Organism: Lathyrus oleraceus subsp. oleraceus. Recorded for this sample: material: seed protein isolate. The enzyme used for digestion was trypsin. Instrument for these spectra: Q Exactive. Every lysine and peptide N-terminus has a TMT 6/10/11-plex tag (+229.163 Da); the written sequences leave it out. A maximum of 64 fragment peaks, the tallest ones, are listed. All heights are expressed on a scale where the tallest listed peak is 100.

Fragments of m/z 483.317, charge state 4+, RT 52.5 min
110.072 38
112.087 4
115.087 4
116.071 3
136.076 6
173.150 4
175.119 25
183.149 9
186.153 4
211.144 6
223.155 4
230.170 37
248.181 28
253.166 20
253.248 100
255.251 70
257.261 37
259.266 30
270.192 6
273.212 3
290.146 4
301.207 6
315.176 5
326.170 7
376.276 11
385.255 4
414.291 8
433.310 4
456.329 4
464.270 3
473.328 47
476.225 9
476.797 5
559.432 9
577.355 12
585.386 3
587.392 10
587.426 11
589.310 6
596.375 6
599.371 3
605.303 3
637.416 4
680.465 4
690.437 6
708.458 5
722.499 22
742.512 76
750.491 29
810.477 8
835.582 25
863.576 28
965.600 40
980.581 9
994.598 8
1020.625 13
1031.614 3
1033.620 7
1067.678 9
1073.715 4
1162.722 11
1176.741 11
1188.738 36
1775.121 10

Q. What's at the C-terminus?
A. K (lysine).

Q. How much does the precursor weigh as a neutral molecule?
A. In daltons, 1929.239, from (m/z − 1.00728) × 4.

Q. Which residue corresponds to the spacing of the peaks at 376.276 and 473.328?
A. Taking the difference yields 97.052, in agreement with proline (P), residue mass 97.053.

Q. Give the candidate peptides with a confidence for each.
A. KYLPLDLRPK
Confidence: 99%

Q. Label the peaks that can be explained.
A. y1 at 376.28, y2 at 473.33, y4 at 742.51, y7 at 1067.68, b1 at 587.43, b2 at 750.49, b3 at 863.58, b5 at 1073.72, b6 at 1188.74, a1 at 559.43, a2 at 722.50, a3 at 835.58, int PLD at 326.17, immonium R-NH3 at 112.09, immonium Y at 136.08, whole tag at 230.17